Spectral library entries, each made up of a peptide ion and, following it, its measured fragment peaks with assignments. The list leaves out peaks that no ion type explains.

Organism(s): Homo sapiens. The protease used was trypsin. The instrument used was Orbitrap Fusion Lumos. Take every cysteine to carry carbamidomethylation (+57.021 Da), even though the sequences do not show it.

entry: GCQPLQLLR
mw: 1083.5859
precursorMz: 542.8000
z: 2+
m/z (Th),Intensity,annotation
101.071,26,imm. Q
175.119,14,y1
190.064,7,a2
218.060,24,b2
288.203,4,y2
346.118,5,b3
401.289,6,y3
529.349,8,y4
642.435,5,y5
739.484,100,y6
850.514,10,y7-NH3
867.545,26,y7
Reliability: almost certain

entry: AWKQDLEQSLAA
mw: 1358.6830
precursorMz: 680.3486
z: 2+
m/z (Th),Intensity,annotation
101.071,47,imm. Q
102.055,33,imm. E
159.092,50,imm. W
161.093,100,y2
230.128,44,a2
258.123,49,b2
272.160,25,int SLA
357.177,19,int QDL
485.268,18,int KQDL
500.246,23,b8++
534.758,79,b9-H2O++
543.764,38,b9++
629.303,18,b5
671.343,17,precursor-H2O++
725.351,25,b6-NH3
742.378,63,b6
829.401,48,y8-NH3
853.408,20,b7-H2O
871.433,47,b7
999.490,20,b8
1068.514,64,b9-H2O
1086.526,77,b9
1102.570,31,y10
1199.607,27,b10
Reliability: almost certain

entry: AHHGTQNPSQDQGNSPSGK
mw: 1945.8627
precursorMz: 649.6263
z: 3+
m/z (Th),Intensity,annotation
101.071,15,imm. Q
110.071,17,imm. H
204.134,13,y2
209.103,23,b2
313.153,10,int PSQ
328.152,13,b3-H2O
346.162,18,b3
365.159,19,b7-NH3++
373.670,32,b7++
388.220,50,y4
422.200,21,b8++
428.179,23,int PSQD
456.708,21,b9-H2O++
465.717,20,b9++
475.253,23,y5
509.236,16,y10++
589.299,11,y6
592.769,10,y12-NH3++
601.277,26,y12++
614.281,14,b6-H2O
632.289,26,b6
646.316,41,y7
728.322,9,b7-H2O
729.308,17,b7-NH3
746.332,100,b7
757.357,19,y8-NH3
774.383,16,y8
889.401,50,y9
912.412,11,b9-H2O
930.422,10,b9
1000.441,19,y10-NH3
1017.455,31,y10
1104.498,18,y11
1201.547,12,y12
Reliability: almost certain